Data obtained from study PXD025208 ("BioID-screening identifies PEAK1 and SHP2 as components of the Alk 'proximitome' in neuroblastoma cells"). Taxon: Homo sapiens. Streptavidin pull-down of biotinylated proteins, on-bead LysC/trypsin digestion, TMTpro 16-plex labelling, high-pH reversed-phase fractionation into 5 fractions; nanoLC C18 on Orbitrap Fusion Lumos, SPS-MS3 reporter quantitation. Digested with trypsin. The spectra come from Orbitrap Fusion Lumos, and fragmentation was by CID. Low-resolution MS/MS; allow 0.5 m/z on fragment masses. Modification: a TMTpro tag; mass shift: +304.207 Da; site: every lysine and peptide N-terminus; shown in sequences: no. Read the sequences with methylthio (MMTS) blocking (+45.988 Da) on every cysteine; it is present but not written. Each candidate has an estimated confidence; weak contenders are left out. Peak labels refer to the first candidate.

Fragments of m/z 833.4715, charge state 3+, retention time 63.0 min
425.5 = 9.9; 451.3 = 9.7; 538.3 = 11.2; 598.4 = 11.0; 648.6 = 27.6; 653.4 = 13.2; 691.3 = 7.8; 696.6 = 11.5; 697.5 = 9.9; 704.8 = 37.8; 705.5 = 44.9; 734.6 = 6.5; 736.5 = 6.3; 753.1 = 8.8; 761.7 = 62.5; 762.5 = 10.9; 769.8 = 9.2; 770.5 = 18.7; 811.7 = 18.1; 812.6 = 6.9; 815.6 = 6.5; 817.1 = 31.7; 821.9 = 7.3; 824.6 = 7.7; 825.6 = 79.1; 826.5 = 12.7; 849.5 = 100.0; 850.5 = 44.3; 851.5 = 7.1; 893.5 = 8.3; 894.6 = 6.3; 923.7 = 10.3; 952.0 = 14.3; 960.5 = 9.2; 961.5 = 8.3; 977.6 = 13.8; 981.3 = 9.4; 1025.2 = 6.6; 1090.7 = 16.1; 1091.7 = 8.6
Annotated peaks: 451.3: y1 +K | 538.3: y2 +S | 653.4: y3 +D | 849.5: y5 +PV | 425.5: y5(2+) | 977.6: y6 +Q | 1090.7: y7 +L | 648.6: b9(2+) | 704.8: b10(2+) +I | 761.7: b11(2+) +L | 825.6: b12(2+) +Q | 923.7: b14(2+) +PV | 981.3: b15(2+) +D | 960.5: y6-NH3 | 850.5: y5 iso1 | 1091.7: y7 iso1
Top candidate: HNLGINNNNILQPVDSK
Probability correct: 90%
Modified residues: only the fixed ones
Formula: C96[13C]14H182N28[15N]4O33
Theoretical neutral mass: 2497.3898 Da
Error: +1.1 ppm
Share of listed intensity explained: 62%
Cleavages seen: 7 of 16
Order not fixed by the main ion series: H1-N9, P13-V14